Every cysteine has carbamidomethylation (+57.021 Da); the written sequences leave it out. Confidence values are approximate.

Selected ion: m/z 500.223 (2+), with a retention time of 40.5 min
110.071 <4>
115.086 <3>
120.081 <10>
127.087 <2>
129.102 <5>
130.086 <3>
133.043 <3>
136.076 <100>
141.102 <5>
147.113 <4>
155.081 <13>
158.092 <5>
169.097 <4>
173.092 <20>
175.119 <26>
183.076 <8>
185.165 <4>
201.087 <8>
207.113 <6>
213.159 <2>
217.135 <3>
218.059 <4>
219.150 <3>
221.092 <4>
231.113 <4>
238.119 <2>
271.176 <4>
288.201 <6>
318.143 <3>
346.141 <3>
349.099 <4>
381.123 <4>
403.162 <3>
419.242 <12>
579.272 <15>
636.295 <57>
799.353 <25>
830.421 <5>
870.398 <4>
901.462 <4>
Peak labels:
175.119: y1 +R
288.201: y2 +I
419.242: y3 +M
579.272: y4 +C
636.295: y5 +G
799.353: y6 +Y
870.398: y7 +A
201.087: b2 +EA
158.092: y1-NH3
271.176: y2-NH3
183.076: b2-H2O
346.141: b3-H2O
403.162: b4-H2O
173.092: a2
218.059: internal GC
221.092: internal YG
349.099: internal GCM
381.123: internal YGC
133.043: imm(C(cam))
136.076: imm(Y)
Ranking:
1) EAYGCMIR (confidence 99%)
Theoretical neutral mass: 998.4314 Da | Explained intensity: 78% | Bonds covered: 7 of 7 | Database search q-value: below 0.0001 | Taxon: Cupriavidus metallidurans | Measured neutral mass: 998.431 Da

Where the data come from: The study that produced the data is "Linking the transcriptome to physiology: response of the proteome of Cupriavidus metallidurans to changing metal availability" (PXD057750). The sample was sourced from Cupriavidus metallidurans CH34. Sample conditions: medium: Tris-buffered mineral salt medium with sodium gluconate. Proteins were subjected to digestion with trypsin. Which instrument and fragmentation? Orbitrap Exploris 480 and HCD.